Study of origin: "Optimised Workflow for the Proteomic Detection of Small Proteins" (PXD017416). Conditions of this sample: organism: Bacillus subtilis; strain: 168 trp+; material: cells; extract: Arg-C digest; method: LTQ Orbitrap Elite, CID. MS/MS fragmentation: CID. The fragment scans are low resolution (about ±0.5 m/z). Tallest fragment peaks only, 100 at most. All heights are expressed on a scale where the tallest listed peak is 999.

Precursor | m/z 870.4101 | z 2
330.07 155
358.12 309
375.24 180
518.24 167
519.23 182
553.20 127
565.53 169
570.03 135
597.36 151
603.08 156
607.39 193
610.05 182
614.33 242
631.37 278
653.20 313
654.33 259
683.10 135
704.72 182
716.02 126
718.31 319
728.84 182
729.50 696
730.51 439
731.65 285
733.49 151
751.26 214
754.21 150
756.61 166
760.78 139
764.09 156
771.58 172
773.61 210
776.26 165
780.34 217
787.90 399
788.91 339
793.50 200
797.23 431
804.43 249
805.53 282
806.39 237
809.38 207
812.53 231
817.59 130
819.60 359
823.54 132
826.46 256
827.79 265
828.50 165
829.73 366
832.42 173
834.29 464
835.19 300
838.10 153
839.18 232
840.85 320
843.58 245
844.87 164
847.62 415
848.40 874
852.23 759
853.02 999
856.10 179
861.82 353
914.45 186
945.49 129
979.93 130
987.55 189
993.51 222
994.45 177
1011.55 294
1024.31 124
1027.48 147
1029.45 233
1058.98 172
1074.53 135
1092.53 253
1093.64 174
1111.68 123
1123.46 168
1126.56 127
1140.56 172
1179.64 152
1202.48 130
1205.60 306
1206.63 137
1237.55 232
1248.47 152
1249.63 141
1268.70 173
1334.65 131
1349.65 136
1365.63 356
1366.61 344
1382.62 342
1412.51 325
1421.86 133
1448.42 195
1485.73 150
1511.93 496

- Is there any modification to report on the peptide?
  No, there is none to report.

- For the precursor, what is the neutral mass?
  1738.806 Da, from (m/z − 1.00728) × 2.

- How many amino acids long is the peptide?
  It has 14 residues.

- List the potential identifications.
  QYNELSEFDKQPLE 99%

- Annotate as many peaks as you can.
  729.50	y6+
861.82	parent-H2O++
1382.62	b11+
718.31	b6-NH3+
358.12	y3+
1205.60	y10+
1011.55	b8+
631.37	b5-NH3+
1092.53	y9+
614.33	y5+
1237.55	b10-NH3+
993.51	b8-H2O+
1093.64	y9+ isotope
518.24	b4-NH3+
597.36	y5-NH3+
1206.63	y10+ isotope
1074.53	y9-H2O+
1334.65	y11+
1126.56	b9+

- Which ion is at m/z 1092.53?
  m/z 1092.53 is assigned as y9+, that is, the last 9 residues (SEFDKQPLE), charge 1+.